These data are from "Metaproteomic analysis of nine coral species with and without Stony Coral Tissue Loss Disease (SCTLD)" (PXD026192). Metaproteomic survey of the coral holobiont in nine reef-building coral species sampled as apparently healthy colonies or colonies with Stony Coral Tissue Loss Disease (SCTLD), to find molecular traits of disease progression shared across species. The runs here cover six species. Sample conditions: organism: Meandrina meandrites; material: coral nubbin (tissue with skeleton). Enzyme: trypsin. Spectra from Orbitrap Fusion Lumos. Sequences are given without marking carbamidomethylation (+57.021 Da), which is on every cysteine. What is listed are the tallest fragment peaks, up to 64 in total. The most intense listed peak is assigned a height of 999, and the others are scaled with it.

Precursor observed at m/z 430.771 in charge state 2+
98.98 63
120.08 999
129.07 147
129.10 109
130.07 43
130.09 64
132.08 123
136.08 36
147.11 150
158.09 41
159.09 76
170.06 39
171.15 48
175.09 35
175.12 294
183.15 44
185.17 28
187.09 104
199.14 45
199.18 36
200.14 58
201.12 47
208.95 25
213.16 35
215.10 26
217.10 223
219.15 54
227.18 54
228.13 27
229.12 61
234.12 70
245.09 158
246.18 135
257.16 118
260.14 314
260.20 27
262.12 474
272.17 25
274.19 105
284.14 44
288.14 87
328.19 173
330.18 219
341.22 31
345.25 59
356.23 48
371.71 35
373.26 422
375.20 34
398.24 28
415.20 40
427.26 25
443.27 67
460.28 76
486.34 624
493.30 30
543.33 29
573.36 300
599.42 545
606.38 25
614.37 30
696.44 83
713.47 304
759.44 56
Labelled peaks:
y1 +R 175.12
y2 +V 274.19
y3 +V 373.26
y4 +L 486.34
y5 +I 599.42
y6 +N 713.47
b2 +FN 262.12
b3 +I 375.20
y1-17 158.09
y2-17 257.16
y3-17 356.23
y6-17 696.44
b2-17 245.09
a2 234.12
internal VV-28 171.15
internal LV-28 185.17
internal VV 199.14
internal IL-28 199.18
internal NI-28 200.14
internal LV 213.16
internal IL 227.18
internal NI 228.13
internal NIL 341.22
imm. F 120.08
Peptide: FNILVVR
Reliability: 98%
Modified residues: none; Molecular formula: C41H69N11O9; Calculated mass: 859.5280 Da; Explained intensity: 59%; Stretches of unproven order: none